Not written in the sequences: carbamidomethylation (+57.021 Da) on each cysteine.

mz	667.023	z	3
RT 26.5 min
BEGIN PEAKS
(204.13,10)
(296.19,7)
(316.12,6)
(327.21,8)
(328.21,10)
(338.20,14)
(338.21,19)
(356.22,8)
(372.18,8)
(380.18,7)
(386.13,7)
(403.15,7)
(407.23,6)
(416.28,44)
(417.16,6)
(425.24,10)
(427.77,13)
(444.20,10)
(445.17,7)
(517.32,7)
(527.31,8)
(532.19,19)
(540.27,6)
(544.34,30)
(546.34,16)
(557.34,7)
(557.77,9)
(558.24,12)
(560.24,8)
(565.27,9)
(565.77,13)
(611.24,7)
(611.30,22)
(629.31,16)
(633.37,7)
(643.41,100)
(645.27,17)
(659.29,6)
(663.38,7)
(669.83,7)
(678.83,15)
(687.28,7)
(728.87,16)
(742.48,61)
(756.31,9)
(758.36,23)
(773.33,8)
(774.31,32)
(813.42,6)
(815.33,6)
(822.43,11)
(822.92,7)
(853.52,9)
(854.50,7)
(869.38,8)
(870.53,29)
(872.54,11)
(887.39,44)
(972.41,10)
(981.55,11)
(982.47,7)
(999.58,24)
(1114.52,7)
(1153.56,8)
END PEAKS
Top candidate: NTNKIAQDEVQDKVLQR, probability 70%
Precursor neutral mass: 1998.047 Da
Interpreted peaks: y3 (416.28) | y3+i (417.16) | y9^2 (558.24) | y16^3 (629.31) | y5 (643.41) | b12-H2O^2 (669.83) | b12^2 (678.83) | a7 or b13^2 (742.48) | y6 (758.36) | y7-NH3 (869.38) | y9 (1114.52)

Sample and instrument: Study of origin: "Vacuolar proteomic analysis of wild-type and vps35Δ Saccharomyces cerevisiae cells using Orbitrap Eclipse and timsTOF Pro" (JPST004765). The sample originates from Saccharomyces cerevisiae. Conditions of this sample: strain: BY4741; material: isolated vacuoles; genotype: vps35 deletion; time: stationary phase. The protein sample was treated with trypsin for digestion. MS2 resolution: low (0.5 m/z tolerance).